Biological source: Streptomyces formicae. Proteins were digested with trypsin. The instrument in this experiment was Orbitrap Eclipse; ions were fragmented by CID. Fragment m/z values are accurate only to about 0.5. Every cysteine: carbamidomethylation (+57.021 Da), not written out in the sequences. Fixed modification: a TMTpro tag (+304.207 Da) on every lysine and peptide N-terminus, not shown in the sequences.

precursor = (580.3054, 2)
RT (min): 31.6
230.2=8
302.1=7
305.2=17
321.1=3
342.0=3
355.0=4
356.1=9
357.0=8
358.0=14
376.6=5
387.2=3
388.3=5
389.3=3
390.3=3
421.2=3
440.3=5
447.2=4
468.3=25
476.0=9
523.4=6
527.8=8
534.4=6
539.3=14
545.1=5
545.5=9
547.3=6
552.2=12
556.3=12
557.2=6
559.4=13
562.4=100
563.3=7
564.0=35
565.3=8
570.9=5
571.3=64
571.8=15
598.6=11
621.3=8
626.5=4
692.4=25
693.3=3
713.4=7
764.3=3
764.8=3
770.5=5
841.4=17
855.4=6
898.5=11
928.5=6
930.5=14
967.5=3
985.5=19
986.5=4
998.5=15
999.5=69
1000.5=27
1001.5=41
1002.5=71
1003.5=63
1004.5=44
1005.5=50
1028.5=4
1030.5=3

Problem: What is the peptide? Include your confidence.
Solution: YASSGAGSR (secure)

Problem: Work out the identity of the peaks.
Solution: a1 440.3, y5 447.2, b1 468.3, y6 534.4, b2 539.3, prec-H2O++ 571.3, y7 621.3, b3 626.5, y8 692.4, y8 isotope 693.3, b4 713.4, b5 770.5, b6 841.4, b7 898.5, b8-H2O 967.5, b8 985.5, b8 isotope 986.5

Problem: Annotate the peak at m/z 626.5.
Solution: The peak at m/z 626.5 comes from b3, that is, the first 3 residues (YAS), charge 1+.

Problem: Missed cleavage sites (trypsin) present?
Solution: None were missed.